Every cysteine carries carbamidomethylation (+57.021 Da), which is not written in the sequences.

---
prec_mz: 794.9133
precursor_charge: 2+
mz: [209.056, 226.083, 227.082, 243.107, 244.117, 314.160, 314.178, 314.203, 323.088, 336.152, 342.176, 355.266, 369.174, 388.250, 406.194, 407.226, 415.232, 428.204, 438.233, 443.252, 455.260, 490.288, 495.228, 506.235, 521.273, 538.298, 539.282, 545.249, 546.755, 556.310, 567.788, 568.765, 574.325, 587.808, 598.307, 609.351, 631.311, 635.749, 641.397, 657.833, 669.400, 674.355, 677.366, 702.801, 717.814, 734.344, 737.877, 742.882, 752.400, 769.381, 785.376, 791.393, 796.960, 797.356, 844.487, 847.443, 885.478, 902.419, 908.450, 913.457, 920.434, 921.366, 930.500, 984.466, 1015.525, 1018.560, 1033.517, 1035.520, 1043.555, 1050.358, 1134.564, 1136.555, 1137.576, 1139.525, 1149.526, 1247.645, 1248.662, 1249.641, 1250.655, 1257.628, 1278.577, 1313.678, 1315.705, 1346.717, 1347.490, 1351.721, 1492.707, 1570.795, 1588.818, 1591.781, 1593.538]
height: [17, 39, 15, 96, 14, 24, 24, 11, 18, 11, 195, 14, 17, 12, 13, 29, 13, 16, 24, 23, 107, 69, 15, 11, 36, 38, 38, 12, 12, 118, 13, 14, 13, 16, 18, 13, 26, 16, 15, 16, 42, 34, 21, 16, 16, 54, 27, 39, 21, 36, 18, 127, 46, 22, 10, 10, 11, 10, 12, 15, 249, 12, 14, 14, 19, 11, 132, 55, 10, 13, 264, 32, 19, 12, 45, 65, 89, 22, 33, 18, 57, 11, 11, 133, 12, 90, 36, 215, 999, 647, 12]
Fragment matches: 226.08: b2-NH3, 243.11: b2, 314.18: a3, 342.18: b3, 438.23: b4-NH3, 455.26: b4, 490.29: y3, 538.30: b5-H2O, 539.28: b5-NH3, 556.31: b5, 567.79: y8++, 641.40: a6, 669.40: b6, 791.39: y5, 902.42: y6-H2O, 913.46: b8, 920.43: y6, 1015.53: y7-H2O, 1033.52: y7, 1134.56: y8, 1247.65: y9, 1313.68: b10, 1346.72: y10, 1588.82: prec
Peptide matches:
1) NQVLTLEDWK(+86.04)EK | 50%
2) NQVLTLEDWKEK(+86.04) | 40%
The site of the modification is ambiguous.
Protein match: Thiopurine S-methyltransferase (Tpmt, O55060) | Protein positions: 16-27 | Organism: Mus musculus

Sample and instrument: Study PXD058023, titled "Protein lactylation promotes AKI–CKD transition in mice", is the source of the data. Origin (species): Mus musculus. The study asks whether protein lactylation drives the transition from acute kidney injury to chronic kidney disease in mice. Severe and moderate ischemic AKI models (35 or 25 min bilateral renal ischemia) were compared, and the lactylome of kidney tissue was profiled over time after injury. Recorded for this sample: material: kidney. Proteolysis: trypsin. The mass spectrometer was timsTOF Pro. Charge deconvolution was applied to those fragments whose charge was readable.